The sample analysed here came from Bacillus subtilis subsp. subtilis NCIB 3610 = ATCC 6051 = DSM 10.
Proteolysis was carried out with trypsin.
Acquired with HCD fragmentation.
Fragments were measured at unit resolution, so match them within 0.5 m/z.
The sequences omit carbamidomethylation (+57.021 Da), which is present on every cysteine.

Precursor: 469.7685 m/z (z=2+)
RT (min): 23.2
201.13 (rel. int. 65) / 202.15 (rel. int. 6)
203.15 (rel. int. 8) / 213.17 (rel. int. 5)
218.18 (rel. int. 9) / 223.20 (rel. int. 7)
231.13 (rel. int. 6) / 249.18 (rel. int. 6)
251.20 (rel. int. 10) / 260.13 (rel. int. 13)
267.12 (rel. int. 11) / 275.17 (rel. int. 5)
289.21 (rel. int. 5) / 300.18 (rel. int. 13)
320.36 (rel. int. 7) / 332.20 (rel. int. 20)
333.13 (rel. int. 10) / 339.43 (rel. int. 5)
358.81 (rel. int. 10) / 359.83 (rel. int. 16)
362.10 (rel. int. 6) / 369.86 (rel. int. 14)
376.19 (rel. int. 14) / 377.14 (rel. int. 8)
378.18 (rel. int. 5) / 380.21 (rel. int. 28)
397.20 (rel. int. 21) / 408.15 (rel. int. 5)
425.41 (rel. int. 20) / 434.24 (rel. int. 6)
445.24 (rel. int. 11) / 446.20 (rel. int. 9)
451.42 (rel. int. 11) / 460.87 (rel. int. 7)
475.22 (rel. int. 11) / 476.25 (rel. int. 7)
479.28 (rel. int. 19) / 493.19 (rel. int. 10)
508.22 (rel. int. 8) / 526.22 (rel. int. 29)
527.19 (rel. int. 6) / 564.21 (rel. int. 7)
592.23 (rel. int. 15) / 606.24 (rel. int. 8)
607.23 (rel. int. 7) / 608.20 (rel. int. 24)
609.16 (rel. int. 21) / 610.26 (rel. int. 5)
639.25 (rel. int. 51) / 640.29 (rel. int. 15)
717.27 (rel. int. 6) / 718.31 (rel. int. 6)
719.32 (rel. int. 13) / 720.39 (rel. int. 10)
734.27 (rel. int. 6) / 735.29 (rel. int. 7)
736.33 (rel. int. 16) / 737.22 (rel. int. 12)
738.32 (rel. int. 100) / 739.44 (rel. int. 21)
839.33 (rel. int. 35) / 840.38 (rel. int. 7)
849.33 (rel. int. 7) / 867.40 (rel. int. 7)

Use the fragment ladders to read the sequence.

The precursor at m/z 469.7685, charge 2+, has a neutral mass of 937.522 Da.

Stepping through the y ions from the C-terminus, beginning from water plus a proton (19.018):
y2 260.13: +241.11 = a gap, perhaps K/Q + L/I
y3 397.20: +137.07 = H
y4 526.22: +129.02 = E
y5 639.25: +113.03 = L/I
y6 738.32: +99.07 = V
y7 867.40: +129.08 = E
Subtracting the last y ion from MH+: 71.13 = A

The b ions, taken from the N-terminus, build up from a proton (1.007):
b2 201.13: +200.12 = a gap, perhaps A + E, or L/I + S, or T + V
b3 300.18: +99.05 = V

Combined: AEVLEH{241.11}. These steps give only the mass of each gap. Read L as L or I.

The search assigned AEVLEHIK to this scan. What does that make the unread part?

241.11 = IK (calculated 241.179)
The whole peptide comes to 937.523 Da, against 937.522 measured.

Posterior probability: 0.99
Interpreted peaks:
b2	201.13
y2	260.13
b3	300.18
y5^2	320.36
y6^2	369.86
y3-17	380.21
y3	397.20
y7^2	434.24
precursor-18^2	460.87
y4-18	508.22
y4	526.22
y4 isotope	527.19
y5	639.25
y5 isotope	640.29
y6	738.32
y6 isotope	739.44
y7-18	849.33
y7	867.40